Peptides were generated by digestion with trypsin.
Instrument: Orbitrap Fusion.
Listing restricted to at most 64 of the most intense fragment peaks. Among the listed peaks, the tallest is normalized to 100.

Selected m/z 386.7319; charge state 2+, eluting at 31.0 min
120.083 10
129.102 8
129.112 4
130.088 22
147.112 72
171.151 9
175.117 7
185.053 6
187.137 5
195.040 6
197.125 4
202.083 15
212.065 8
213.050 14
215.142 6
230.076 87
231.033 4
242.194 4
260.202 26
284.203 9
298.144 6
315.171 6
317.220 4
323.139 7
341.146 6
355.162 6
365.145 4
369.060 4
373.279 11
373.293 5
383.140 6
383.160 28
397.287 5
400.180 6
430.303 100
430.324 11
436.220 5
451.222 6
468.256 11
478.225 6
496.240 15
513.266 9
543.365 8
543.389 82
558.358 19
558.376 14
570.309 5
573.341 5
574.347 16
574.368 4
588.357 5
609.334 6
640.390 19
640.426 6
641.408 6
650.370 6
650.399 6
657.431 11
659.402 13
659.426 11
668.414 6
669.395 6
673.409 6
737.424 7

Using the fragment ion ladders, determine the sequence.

Converting the precursor at m/z 386.7319 (2+) to neutral mass gives 771.449 Da.

The y-ion series, read from the C-terminus, with a start of 19.018 (water plus a proton):
y1 147.112: +128.094 = K
y2 260.202: +113.090 = L/I
y3 373.279: +113.077 = L/I
y4 430.303: +57.024 = G
y5 543.389: +113.086 = L/I
y6 657.431: +114.042 = N
Beyond the last y ion, up to the whole peptide (MH+): 115.03 = D

The b-ion series, read from the N-terminus, with a start of 1.007 (one proton):
b2 230.076: +229.069 = possibly D + N
b4 400.180: +170.104 = possibly A + V, or G + L/I
b5 513.266: +113.086 = L/I
Remainder from the last b ion to MH+ minus water: 241.18 = possibly K + L/I

The matching peptide is DNLGIIK; 771.449 Da is its calculated mass. The mass differences alone cannot distinguish L from I.

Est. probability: 0.99
Fragment matches:
* 430.303 = y4
* 230.076 = b2
* 543.389 = y5
* 147.112 = y1
* 383.160 = b4-NH3
* 260.202 = y2
* 130.088 = y1-NH3
* 496.240 = b5-NH3
* 202.083 = a2
* 213.050 = b2-NH3
* 373.279 = y3
* 657.431 = y6
* 513.266 = b5
* 129.102 = y1-H2O
* 212.065 = b2-H2O
* 315.171 = a3
* 400.180 = b4
* 609.334 = b6-NH3